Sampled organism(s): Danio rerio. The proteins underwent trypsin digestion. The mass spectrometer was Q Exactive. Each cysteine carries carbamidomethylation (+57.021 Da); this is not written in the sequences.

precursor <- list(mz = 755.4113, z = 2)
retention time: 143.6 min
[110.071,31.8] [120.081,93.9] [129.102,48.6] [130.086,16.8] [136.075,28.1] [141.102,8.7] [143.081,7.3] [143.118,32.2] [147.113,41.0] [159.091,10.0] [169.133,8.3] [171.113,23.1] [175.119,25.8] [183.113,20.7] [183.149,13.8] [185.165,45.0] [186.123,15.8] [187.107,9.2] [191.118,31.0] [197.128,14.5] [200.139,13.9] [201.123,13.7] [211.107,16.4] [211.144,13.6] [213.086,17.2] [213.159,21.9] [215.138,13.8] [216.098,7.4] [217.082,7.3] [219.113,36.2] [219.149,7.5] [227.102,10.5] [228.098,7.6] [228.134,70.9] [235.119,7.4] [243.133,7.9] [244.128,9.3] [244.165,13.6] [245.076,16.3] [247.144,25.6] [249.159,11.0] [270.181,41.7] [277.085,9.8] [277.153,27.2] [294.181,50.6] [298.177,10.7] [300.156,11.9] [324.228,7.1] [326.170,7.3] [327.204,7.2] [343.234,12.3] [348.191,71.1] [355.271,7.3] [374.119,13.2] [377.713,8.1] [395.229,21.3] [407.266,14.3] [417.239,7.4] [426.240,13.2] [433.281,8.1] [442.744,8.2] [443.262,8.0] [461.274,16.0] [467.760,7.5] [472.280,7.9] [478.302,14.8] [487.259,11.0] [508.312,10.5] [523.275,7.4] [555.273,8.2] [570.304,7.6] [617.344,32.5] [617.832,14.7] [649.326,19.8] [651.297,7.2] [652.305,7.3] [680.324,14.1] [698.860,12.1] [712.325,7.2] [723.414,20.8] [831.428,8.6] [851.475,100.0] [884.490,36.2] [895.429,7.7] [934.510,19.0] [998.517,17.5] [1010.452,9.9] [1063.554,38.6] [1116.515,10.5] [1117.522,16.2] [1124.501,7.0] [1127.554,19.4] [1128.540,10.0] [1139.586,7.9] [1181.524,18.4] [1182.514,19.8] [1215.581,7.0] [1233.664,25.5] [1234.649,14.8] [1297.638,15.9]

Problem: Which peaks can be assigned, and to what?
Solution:
- y1, 175.119
- y3, 417.239
- y6 2+, 377.713
- y7, 851.475
- y7 2+, 426.240
- y8, 998.517
- y9, 1127.554
- y11, 1297.638
- y11 2+, 649.326
- y12 2+, 698.860
- b2, 213.159
- b3, 270.181
- y8-CH4SO, 934.510
- y9-CH4SO, 1063.554
- y9-H2O 2+, 555.273
- y11-CH4SO, 1233.664
- a2, 185.165
- internal GIE, 300.156
- immonium H, 110.071

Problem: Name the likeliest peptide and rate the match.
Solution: LVGIEM(+15.99)PHSLLER
Probability correct: 99%